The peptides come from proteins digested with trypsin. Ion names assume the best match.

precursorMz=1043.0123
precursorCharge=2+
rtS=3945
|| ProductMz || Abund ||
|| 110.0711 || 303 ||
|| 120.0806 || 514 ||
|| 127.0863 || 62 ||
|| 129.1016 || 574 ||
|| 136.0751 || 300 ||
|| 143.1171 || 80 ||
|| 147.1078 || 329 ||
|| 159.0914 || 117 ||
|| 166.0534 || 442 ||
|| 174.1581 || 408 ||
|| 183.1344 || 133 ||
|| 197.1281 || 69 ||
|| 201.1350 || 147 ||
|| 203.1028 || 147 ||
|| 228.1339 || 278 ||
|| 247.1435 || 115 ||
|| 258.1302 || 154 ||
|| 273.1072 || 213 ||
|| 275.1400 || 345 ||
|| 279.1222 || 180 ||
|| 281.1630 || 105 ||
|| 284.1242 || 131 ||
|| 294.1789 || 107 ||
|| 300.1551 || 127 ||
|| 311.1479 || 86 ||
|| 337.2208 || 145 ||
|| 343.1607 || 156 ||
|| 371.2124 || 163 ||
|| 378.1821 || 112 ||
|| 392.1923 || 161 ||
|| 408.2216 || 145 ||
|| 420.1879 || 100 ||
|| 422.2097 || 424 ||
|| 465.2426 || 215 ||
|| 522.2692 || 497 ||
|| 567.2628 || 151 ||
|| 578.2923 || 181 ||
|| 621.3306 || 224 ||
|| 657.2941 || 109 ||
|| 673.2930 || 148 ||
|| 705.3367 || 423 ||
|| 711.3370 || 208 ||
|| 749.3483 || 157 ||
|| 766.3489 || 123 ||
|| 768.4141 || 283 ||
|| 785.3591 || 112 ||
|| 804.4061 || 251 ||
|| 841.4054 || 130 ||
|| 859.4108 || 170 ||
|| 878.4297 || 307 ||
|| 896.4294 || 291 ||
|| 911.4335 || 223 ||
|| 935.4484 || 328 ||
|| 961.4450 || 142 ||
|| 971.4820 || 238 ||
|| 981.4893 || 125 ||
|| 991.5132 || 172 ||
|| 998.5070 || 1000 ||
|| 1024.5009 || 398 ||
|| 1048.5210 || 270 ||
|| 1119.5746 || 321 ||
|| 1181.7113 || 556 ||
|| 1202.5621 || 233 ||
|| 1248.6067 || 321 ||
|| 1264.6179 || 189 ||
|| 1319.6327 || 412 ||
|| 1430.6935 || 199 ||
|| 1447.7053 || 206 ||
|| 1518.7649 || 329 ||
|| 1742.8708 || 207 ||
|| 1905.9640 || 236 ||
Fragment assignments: 705.3367 y6; 804.4061 y7 +V; 935.4484 y8 +M; 1048.5210 y9 +L; 1119.5746 y10 +A; 1248.6067 y11 +E; 1319.6327 y12 +A; 1447.7053 y13 +Q; 1518.7649 y14 +A; 420.1879 b4; 567.2628 b5 +F; 766.3489 b7 +AQ; 129.1016 y1-H2O; 1430.6935 y13-NH3; 896.4294 b17-H2O++; 961.4450 b18-NH3++; 392.1923 a4; 120.0806 imm. F
Putative peptide: ASNFFAQAEALMVGKDEEK, probability 90%
Formula: C91H141N23O31S
Monoisotopic mass: 2083.9885 Da
Matched intensity: 30%
Backbone bonds with an ion: 10 of 18
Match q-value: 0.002
Measured neutral mass: 2084.010 Da
Stretches of unproven order: A1-F4, G14-K19